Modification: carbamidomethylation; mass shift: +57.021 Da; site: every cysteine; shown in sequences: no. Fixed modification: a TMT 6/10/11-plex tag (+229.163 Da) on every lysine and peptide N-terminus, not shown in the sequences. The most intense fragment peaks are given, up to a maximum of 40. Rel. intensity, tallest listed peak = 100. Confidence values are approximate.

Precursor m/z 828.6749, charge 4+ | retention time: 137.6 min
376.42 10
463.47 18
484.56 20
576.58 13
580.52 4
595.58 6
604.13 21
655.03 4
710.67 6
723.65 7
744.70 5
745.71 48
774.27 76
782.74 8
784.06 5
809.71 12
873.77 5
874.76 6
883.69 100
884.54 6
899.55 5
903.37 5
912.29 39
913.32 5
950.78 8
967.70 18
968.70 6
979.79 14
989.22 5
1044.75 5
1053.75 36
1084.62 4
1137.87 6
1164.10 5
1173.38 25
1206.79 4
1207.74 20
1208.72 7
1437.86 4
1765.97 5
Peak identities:
376.42 y1
463.47 y2
576.58 y3
723.65 y4
967.70 y6
484.56 y6^2
1206.79 y9
604.13 y9^2
745.71 y12^2
774.27 y13^2
809.71 y14^2
873.77 y15^2
1207.74 b9
655.03 b10^2
1437.86 b11
784.06 b12^2
1765.97 b14
883.69 b14^2
912.29 b15^2
989.22 b17^2
1137.87 b20^2
1173.38 b21^2
950.78 y6-17
874.76 b14-18^2
1164.10 b21-18^2
968.70 y6 13C
1208.72 b9 13C
Ranking:
- DVVM(+15.99)TDTSITEEQAGPGEPAAPFFISK | 90%
PTMs: oxidation on M4 | Calculated mass: 3310.6685 Da | Matched intensity: 82% | Bond coverage: 15 of 26 | Protein's organism: Mus musculus | Precursor neutral mass: 3310.670 Da

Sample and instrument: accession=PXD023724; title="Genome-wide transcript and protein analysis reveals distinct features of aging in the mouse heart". Source species: Mus musculus. Cross-sectional aging study of hearts from genetically diverse Diversity Outbred mice at 6, 12 and 18 months of age, combining transcriptome and TMT proteome data to find age-related changes and genetic loci modulating them. Ten mice of mixed age and sex were labelled per TMT 10-plex batch, and each batch was fractionated. Recorded for this sample: strain: Diversity Outbred; material: heart; mixed in run: 10 mice of ages 6, 12 and 18 months, both sexes. The enzyme used for digestion was trypsin. Measured on Orbitrap Fusion (CID). Fragment m/z values are accurate only to about 0.5.